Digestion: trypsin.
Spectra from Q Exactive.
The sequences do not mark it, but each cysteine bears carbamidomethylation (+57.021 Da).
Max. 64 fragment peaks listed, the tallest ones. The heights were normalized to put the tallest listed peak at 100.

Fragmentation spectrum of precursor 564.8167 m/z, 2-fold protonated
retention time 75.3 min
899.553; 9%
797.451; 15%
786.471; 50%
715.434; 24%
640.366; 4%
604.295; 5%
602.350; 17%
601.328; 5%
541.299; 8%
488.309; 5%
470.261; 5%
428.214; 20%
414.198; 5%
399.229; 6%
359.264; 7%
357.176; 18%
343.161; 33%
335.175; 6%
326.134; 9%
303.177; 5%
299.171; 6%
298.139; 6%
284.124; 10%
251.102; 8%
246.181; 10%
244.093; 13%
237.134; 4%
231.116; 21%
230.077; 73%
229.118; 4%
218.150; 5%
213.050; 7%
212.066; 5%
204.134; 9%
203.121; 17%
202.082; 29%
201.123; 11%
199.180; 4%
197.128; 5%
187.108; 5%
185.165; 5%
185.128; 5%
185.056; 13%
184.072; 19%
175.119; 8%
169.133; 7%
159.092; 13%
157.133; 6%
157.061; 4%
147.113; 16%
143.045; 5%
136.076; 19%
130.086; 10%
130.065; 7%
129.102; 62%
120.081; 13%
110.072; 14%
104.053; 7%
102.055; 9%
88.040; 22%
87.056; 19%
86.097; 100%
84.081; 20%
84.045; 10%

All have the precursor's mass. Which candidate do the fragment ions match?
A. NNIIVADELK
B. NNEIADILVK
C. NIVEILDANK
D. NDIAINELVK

D, i.e. NDIAINELVK. b and y ions matched to peaks: 1 for A, 3 for B, 2 for C and 11 for D.

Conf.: 99%
Fragment annotation: 86.097 (L/I immonium), 230.077 (b2), 129.102 (y1-H2O), 786.471 (y7), 343.161 (b3), 202.082 (a2), 715.434 (y6), 88.040 (D immonium), 84.081 (K-NH3 immonium), 428.214 (int AINE), 87.056 (a1), 357.176 (int INE), 602.350 (y5), 147.113 (y1), 244.093 (int NE), 201.123 (int DI-CO), 130.086 (y1-NH3), 84.045 (E-H2O immonium), 246.181 (y2), 102.055 (E immonium), 899.553 (y8), 326.134 (b3-NH3), 359.264 (y3), 213.050 (b2-NH3), 157.133 (int IA-CO), 299.171 (int AIN), 212.066 (b2-H2O), 470.261 (int INEL), 488.309 (y4), 414.198 (b4), 185.128 (int IA), 229.118 (int DI)